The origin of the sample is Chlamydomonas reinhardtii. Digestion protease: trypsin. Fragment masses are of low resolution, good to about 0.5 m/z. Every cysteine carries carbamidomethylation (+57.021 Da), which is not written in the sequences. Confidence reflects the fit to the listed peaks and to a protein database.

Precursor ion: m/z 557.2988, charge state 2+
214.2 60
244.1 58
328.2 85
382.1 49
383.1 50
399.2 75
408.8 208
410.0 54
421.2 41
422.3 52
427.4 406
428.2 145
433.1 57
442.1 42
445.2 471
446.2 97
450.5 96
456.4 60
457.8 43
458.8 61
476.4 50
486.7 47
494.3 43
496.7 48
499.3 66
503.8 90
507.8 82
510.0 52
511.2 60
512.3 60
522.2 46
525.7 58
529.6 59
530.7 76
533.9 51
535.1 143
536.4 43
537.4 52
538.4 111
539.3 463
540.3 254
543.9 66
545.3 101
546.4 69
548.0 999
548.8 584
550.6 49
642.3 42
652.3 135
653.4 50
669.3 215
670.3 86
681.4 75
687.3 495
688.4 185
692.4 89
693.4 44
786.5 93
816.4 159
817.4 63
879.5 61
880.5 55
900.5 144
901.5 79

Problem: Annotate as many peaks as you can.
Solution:
y4 445.2
y6 +EI 687.3
y7 +V 786.5
y8 +N 900.5
y9++ +N 507.8
b2 +VN 214.2
b3 +N 328.2
b4 +V 427.4
b6 +EI 669.3
b8 +PN 880.5
b5-H2O 538.4
b5-NH3 539.3
b6-NH3 652.3
a4 399.2
p-H2O++ 548.0
y4 isotope 446.2
b6-NH3 isotope 653.4
y6 isotope 688.4
y8 isotope 901.5

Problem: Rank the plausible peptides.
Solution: VNNVEIPNSK
Estimated confidence: very high